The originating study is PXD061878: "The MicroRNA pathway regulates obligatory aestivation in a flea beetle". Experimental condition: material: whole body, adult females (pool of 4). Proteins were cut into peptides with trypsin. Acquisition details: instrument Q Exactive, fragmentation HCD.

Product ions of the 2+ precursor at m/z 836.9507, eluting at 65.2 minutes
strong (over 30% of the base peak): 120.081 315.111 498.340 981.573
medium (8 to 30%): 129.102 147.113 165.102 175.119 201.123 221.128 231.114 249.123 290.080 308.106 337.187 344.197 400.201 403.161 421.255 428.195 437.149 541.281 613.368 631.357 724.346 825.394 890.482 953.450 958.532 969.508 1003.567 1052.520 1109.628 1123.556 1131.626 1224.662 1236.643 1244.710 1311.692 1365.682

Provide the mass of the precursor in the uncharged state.
It is 1671.887 Da, since (m/z − 1.00728) × 2 gives that value.

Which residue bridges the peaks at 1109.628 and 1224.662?
Gap of 115.034 observed, consistent with residue mass 115.027 for aspartate (D).

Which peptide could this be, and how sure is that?
FTISDQPASIDPLLR (99%)

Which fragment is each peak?
- y9, 981.573
- y4, 498.340
- F immonium, 120.081
- y12, 1311.692
- b2, 249.123
- y1, 175.119
- b3-H2O, 344.197
- b2-H2O, 231.114
- IS internal, 201.123
- y11, 1224.662
- a2, 221.128
- y10, 1109.628
- y5, 613.368
Another precursor seems to contribute: FC(+57.02)ELAVQTGMDVFR (2+, m/z 836.89): b2 308.106, y3 421.255, b3 437.149, y6 724.346, y7 825.394, y8 953.450, y9 1052.520, y10 1123.556, y11 1236.643, y12 1365.682